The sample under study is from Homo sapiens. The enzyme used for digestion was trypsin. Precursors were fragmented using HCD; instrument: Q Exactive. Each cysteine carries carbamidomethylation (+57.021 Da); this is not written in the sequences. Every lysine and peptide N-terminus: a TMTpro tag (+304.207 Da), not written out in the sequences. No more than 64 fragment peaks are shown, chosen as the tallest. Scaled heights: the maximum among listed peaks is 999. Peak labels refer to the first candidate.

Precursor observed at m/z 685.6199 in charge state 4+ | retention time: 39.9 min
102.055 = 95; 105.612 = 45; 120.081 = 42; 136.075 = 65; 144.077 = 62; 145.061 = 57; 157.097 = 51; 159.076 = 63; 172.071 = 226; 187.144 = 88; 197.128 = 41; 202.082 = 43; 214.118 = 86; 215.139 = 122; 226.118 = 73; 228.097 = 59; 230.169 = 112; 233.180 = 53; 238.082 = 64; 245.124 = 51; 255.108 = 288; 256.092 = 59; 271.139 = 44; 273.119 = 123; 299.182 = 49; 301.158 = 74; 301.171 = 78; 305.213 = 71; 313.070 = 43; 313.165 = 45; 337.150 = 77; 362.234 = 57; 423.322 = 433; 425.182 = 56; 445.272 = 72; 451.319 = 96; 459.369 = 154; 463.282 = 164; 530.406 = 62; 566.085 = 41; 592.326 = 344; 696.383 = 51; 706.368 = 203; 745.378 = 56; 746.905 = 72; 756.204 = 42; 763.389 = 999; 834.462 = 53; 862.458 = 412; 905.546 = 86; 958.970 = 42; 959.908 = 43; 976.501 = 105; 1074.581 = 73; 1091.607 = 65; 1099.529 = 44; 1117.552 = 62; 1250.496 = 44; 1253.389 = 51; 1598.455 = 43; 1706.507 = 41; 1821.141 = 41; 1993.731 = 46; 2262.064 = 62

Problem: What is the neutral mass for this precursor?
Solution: The expression (m/z − 1.00728) × 4 evaluates to 2738.450 Da.

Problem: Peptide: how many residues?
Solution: 21 residues.

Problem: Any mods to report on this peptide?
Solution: No reportable modification.

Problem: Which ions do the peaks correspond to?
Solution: y1 +K at 451.32, y5 at 905.55, y7 +AD at 1091.61, y10 2+ +SNV at 696.38, y11 2+ +T at 746.91, b1 +G at 362.23, b2 +T at 463.28, b3 +E at 592.33, b4 +N at 706.37, b5 +G at 763.39, b6 +V at 862.46, b7 +N at 976.50, b2-H2O at 445.27, b5-H2O at 745.38, b9-NH3 at 1117.55, a6 at 834.46, internal NG-CO at 144.08, internal GV at 157.10, internal GT at 159.08, internal NG at 172.07, internal TL-CO at 187.14, internal TL-H2O at 197.13, internal SN at 202.08, internal VN at 214.12, internal TL at 215.14, internal NGT-H2O at 255.11, internal NGV at 271.14, internal NGT at 273.12, immonium E at 102.06, cleaved tag at 305.21

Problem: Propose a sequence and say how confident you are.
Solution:
1) GTENGVNGTLTSNVADSPRNK (0.99)

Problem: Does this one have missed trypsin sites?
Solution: 1, located after R19.

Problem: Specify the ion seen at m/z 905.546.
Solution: The identity of the m/z 905.546 peak is y5: the last 5 residues (SPRNK), charge 1+.

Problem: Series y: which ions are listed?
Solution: y1, y5, y7, y10 and y11.

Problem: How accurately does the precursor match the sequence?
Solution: Theoretical m/z 685.6184; mass error +2.2 ppm.